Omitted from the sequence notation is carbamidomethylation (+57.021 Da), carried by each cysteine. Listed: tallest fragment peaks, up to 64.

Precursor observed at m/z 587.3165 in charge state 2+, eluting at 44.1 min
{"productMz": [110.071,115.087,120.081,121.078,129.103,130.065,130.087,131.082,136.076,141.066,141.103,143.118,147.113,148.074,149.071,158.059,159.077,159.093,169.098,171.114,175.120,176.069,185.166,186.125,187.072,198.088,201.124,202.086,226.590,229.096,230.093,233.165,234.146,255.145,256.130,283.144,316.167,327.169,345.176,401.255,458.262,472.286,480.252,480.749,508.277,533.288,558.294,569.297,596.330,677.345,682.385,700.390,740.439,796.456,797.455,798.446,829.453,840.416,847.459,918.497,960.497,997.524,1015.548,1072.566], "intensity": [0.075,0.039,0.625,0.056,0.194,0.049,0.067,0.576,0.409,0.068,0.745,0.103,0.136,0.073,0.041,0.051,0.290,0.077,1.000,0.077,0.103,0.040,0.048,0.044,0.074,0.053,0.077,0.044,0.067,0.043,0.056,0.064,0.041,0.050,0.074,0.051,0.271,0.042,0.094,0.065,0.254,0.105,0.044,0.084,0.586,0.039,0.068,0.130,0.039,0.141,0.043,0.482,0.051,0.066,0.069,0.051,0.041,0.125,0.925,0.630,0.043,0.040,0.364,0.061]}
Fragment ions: 147.113 [y1 +K], 345.176 [y3 +D[-18.0106]T], 458.262 [y4 +L], 700.390 [y6 +IE], 847.459 [y7 +F], 918.497 [y8 +A], 1015.548 [y9 +P], 508.277 [y9++], 159.077 [b2 +SA], 256.130 [b3 +P], 327.169 [b4 +A], 829.453 [b8], 129.103 [y1-H2O], 130.087 [y1-NH3], 569.297 [y5-H2O], 682.385 [y6-H2O], 141.066 [b2-H2O], 131.082 [a2], 141.103 [int. AP-CO], 169.098 [int. AP], 316.167 [int. PAF], 558.294 [int. PAFIE], 120.081 [Imm-F]
Best candidate: SAPAFIELD[-18.0106]TK 0.65; SAPAFIELDT[-18.0106]K 0.25
Localization is not certain.
From protein: ATP synthase subunit beta, chloroplastic (atpB, P19366) | Location: 135-145 | Taxon: Arabidopsis thaliana | Neutral mass: 1172.618 Da

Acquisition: The sample was taken from Arabidopsis thaliana. The sample: strain: Col-0; genotype: wild type; treatment: 15N metabolic labelling. The proteins underwent trypsin digestion. The fragmentation method was HCD, and the measurements were made on Orbitrap Exploris 240.